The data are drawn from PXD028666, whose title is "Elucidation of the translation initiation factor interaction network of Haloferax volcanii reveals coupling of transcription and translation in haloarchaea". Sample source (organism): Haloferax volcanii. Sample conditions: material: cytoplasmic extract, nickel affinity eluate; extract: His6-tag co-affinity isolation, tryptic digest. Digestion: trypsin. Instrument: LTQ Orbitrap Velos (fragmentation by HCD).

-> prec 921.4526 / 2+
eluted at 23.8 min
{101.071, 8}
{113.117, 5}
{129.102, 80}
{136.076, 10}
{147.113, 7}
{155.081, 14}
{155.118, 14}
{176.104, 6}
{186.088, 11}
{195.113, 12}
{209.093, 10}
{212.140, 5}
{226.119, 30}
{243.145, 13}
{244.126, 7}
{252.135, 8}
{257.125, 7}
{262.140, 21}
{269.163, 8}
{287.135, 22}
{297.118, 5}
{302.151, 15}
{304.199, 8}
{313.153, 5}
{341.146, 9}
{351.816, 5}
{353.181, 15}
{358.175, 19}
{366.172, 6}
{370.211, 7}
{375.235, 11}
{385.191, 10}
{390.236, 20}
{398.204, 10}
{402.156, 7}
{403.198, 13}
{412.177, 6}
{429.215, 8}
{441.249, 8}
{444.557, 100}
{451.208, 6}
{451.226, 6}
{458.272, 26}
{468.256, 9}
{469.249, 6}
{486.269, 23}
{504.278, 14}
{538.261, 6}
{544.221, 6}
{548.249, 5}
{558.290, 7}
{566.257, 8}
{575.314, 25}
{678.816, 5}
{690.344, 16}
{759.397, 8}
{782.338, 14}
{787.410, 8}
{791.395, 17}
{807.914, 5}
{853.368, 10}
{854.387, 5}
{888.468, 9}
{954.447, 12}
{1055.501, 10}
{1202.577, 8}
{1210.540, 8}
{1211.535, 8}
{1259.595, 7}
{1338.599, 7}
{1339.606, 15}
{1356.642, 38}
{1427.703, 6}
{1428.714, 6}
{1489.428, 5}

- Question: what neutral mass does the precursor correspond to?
  A neutral mass of 1840.891 Da follows from (m/z − 1.00728) × 2.

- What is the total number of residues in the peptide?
  17 amino acid residues.

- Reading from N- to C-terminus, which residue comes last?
  K = lysine.

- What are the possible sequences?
  1. KTGQAPGFTYTDANKN[Deamidated]K (confident)

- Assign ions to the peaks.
  147.11 -> y1, 262.14 -> y2, 390.24 -> y3, 504.28 -> y4, 575.31 -> y5, 690.34 -> y6, 791.40 -> y7, 954.45 -> y8, 1055.50 -> y9, 1202.58 -> y10, 1259.60 -> y11, 1356.64 -> y12, 678.82 -> y12(2+), 486.27 -> b5, 787.41 -> b8, 888.47 -> b9, 129.10 -> y1-18, 558.29 -> y5-17, 1339.61 -> y12-17, 212.14 -> b2-18, 269.16 -> b3-18, 398.20 -> b4-17, 468.26 -> b5-18, 458.27 -> a5, 226.12 -> int(APG), 257.13 -> int(GQA), 287.14 -> int(TGQ), 302.15 -> int(PGF), 358.18 -> int(NKN[Deamidated]), 403.20 -> int(PGFT), 101.07 -> immonium Q, 136.08 -> immonium Y

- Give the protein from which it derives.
  Cytochrome c (CYCS, P00004, Equus caballus), residues 40 to 56.

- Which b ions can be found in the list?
  b5, b8 and b9.

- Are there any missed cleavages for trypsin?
  missed=2; after K1 and K15.

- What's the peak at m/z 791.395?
  The peak at m/z 791.395 is y7: the last 7 residues (TDANKNK), charge 1+.